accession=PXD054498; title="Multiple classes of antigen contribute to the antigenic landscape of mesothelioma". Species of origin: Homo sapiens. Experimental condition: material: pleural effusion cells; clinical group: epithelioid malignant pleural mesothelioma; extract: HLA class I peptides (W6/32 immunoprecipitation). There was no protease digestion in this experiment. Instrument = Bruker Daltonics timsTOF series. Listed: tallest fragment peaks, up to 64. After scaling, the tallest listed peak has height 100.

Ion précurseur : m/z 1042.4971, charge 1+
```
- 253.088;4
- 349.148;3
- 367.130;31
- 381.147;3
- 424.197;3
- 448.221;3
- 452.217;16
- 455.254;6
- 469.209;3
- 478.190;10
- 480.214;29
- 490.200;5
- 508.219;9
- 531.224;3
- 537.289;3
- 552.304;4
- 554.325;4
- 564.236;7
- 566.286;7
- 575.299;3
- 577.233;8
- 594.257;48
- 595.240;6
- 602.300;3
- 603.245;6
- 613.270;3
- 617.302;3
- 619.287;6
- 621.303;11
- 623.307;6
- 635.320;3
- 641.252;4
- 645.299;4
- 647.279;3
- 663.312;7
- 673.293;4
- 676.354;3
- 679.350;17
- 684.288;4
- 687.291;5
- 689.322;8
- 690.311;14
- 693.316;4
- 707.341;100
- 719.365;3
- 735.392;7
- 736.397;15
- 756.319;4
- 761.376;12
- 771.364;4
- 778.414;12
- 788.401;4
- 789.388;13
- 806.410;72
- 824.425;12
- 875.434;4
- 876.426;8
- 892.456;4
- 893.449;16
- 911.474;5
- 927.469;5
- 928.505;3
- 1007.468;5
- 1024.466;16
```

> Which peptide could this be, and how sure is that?
DHNINLVSM
Match confidence: very high

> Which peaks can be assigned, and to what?
b2: 253.09
b3: 367.13
a4: 452.22
internal-NINL: 455.25
b4: 480.21
b5-NH3: 577.23
b5: 594.26
y6: 676.35
a6: 679.35
b6-H2O: 689.32
b6-NH3: 690.31
b6: 707.34
a7: 778.41
b7-H2O: 788.40
b7-NH3: 789.39
b7: 806.41
b8-H2O: 875.43
b8-NH3: 876.43
b8: 893.45
y8: 927.47
precursor-H2O: 1024.47

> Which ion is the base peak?
The m/z 707.341 peak is b6, meaning the first 6 residues (DHNINL), charge 1+.

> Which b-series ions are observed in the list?
b2, b3, b4, b5, b6, b7 and b8.

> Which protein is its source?
Rho GTPase-activating protein 5 (ARHGAP5, Q13017), residues 1315 to 1323.